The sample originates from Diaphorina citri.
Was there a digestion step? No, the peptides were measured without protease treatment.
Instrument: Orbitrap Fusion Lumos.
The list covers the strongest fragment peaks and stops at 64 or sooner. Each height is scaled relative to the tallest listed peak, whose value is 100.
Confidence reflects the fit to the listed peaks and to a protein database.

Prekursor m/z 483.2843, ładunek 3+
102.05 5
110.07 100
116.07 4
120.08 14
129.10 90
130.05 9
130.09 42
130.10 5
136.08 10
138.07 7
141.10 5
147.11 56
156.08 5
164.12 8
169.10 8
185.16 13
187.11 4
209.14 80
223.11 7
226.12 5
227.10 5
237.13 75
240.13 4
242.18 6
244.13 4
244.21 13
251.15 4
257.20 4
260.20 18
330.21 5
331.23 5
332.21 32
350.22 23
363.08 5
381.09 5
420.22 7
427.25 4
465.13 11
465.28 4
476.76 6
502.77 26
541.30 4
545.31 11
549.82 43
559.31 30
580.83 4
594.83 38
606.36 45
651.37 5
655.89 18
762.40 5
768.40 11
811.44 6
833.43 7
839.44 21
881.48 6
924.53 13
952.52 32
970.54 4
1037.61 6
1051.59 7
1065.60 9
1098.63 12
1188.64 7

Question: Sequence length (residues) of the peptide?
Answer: 13 residues.

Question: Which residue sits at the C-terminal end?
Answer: K = lysine.

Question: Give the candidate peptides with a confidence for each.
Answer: {"HVIPERSQGLALK": "almost certain, 99%"}

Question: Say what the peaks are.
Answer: 102.05 [imm. E]; 110.07 [imm. H]; 129.10 [y1-H2O]; 130.09 [y1-NH3]; 130.10 [y1-H2O 13C]; 147.11 [y1]; 209.14 [a2]; 227.10 [internal PE]; 237.13 [b2]; 242.18 [y2-H2O]; 260.20 [y2]; 331.23 [y3]; 332.21 [b3-H2O]; 350.22 [b3]; 502.77 [b9^2]; 541.30 [y10-NH3^2]; 549.82 [y10^2]; 559.31 [b10^2]; 594.83 [b11^2]; 606.36 [y11^2]; 651.37 [b12^2]; 655.89 [y12^2]; 1098.63 [y10]; 1188.64 [b11]

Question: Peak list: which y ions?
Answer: y1, y2, y3, y10, y11 and y12.

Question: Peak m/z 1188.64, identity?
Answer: Identity of m/z 1188.64: b11 - the first 11 residues (HVIPERSQGLA), charge 1+.